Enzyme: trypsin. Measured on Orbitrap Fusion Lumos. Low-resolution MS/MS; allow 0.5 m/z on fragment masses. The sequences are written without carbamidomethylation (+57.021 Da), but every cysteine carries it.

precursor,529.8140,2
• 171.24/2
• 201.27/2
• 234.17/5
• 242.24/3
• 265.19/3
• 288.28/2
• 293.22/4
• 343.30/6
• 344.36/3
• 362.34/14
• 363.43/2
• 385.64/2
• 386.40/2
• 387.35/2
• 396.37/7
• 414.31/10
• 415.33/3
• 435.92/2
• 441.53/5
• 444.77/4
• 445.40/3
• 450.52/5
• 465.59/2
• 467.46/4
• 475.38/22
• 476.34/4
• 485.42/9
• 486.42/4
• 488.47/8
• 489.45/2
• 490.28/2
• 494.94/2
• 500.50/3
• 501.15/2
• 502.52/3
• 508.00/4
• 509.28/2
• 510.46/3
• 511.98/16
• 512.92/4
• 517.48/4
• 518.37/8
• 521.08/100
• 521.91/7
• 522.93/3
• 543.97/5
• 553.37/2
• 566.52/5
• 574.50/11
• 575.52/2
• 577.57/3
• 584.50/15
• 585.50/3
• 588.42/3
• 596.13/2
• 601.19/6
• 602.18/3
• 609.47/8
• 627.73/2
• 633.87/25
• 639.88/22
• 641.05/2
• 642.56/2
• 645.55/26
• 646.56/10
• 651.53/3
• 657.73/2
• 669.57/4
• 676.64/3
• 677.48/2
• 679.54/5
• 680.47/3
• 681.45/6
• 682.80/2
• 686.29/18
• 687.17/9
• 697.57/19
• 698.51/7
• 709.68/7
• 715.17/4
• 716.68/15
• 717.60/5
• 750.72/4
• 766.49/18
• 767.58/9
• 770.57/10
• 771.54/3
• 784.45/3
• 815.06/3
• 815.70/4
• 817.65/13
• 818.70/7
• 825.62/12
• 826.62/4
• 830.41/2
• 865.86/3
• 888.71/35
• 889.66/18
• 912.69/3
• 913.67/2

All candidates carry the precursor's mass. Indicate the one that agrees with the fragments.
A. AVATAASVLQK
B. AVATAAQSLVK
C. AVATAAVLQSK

Choice C, AVATAAVLQSK. Matched ions (b and y): 13 for A, 12 for B and 18 for C.

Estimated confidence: 0.99
Ions assigned: 171.24 [b2]; 242.24 [b3]; 343.30 [b4]; 362.34 [y3]; 363.43 [y3+i]; 396.37 [b5-H2O]; 414.31 [b5]; 415.33 [b5+i]; 467.46 [b6-H2O]; 475.38 [y4]; 476.34 [y4+i]; 485.42 [b6]; 486.42 [b6+i]; 521.08 [prec-H2O^2]; 566.52 [b7-H2O]; 574.50 [y5]; 575.52 [y5+i]; 584.50 [b7]; 585.50 [b7+i]; 645.55 [y6]; 646.56 [y6+i]; 679.54 [b8-H2O]; 697.57 [b8]; 716.68 [y7]; 717.60 [y7+i]; 817.65 [y8]; 818.70 [y8+i]; 825.62 [b9]; 826.62 [b9+i]; 888.71 [y9]; 889.66 [y9+i]; 912.69 [b10]